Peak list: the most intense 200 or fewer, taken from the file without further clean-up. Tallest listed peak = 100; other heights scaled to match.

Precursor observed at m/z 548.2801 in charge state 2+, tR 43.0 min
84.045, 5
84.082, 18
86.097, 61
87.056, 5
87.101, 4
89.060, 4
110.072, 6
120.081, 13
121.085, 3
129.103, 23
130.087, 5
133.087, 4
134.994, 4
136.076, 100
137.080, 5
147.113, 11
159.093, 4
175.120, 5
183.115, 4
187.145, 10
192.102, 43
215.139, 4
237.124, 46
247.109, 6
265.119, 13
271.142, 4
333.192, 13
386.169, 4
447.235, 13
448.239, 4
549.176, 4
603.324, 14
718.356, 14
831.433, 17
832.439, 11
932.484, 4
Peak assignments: y(1) +K at 147.113; y(2) +W at 333.192; y(3) +N at 447.235; y(5) +GV at 603.324; y(6) +D at 718.356; y(7) +L at 831.433; y(8) +T at 932.484; b(2) +YT at 265.119; y(1)-H2O at 129.103; y(1)-NH3 at 130.087; b(2)-H2O at 247.109; a(2) at 237.124; TL-CO internal at 187.145; TL internal at 215.139; GVN internal at 271.142; DGVN internal at 386.169; imm(K-NH3) at 84.082; imm(L/I) at 86.097; imm(N) at 87.056; imm(Y) at 136.076; imm(W) at 159.093; imm(L/I) isotope at 87.101; imm(Y) isotope at 137.080; y(3) isotope at 448.239; y(7) isotope at 832.439
Top hit: YTLDGVNWK [0.99]
Precursor mass error: +5.5 ppm; Bond coverage: 7 of 8; Protein match: Galactose-binding domain-containing protein (DD7-1, Q58A40); Position in protein: 93-101; Observed mass: 1094.546 Da; Stretches of unproven order: G5-V6

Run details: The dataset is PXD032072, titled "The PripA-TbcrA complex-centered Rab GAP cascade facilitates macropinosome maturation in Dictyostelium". Sample source (organism): Dictyostelium discoideum. For digestion, trypsin was used. MS/MS on Q Exactive, fragmentation by HCD.